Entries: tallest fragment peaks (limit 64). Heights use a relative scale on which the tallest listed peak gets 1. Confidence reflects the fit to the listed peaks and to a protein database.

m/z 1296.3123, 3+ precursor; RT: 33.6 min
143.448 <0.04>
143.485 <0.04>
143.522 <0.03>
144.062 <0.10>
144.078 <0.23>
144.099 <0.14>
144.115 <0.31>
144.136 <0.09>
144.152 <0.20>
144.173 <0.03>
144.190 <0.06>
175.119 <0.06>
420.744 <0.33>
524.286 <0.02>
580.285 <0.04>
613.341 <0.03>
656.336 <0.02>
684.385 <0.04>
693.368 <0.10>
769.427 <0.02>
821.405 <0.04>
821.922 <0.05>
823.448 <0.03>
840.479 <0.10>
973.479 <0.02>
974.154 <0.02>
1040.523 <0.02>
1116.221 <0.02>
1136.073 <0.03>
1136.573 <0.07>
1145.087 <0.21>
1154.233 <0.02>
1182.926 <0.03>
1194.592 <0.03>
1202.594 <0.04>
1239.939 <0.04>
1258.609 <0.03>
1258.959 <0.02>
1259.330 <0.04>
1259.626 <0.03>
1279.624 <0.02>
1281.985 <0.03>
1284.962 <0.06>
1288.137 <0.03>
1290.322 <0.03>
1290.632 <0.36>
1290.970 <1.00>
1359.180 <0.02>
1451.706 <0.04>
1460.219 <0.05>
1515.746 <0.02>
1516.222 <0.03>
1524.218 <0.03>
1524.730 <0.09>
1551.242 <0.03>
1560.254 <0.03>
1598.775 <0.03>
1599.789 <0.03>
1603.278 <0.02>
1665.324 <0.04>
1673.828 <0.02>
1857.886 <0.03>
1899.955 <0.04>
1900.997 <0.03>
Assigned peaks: 175.119 = y1; 420.744 = y7 2+; 524.286 = b6-H2O; 613.341 = y5; 656.336 = b7; 684.385 = y6; 769.427 = b8; 821.405 = y13 2+; 823.448 = y7-NH3; 840.479 = y7; 1040.523 = b11; 1136.073 = y18-H2O 2+; 1136.573 = b12-H2O; 1145.087 = y18 2+; 1202.594 = y19 2+; 1258.609 = y20-NH3 2+; 1290.322 = parent-H2O 3+; 1290.632 = parent-NH3 3+; 1290.970 = parent-NH3 3+ M+1; 1515.746 = y25-NH3 2+; 1524.218 = b27 2+; 1551.242 = y26-NH3 2+; 1598.775 = b16; 1599.789 = b16 M+1
Rank 1: IGGNSINLAEANSLEDFKSRENVYFYDRAPNLNR (confidence 0.90)
Modifications: none
Elemental formula: C169H260N50O56
Monoisotopic mass: 3885.9034 Da
Intensity explained: 53%
Bond coverage: 10 of 33
Protein: Glycoside hydrolase family 31 (Amuc_1008, B2UQU9)
Observed mass: 3885.915 Da
Residues the ladder does not order: I1-N7, A9-A11, N12-E15, F17-E21, N22-D27, P30-N33

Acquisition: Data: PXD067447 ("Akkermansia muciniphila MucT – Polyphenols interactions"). Organism: Akkermansia muciniphila ATCC BAA-835. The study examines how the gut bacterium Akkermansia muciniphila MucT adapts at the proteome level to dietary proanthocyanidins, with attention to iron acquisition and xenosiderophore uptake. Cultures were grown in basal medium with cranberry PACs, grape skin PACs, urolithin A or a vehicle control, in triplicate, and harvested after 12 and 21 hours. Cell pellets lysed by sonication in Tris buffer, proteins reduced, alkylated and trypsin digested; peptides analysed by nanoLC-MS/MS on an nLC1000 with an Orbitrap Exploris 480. Digestion of the proteins employed trypsin. Fragment spectra were generated by HCD and measured on Orbitrap Exploris 480.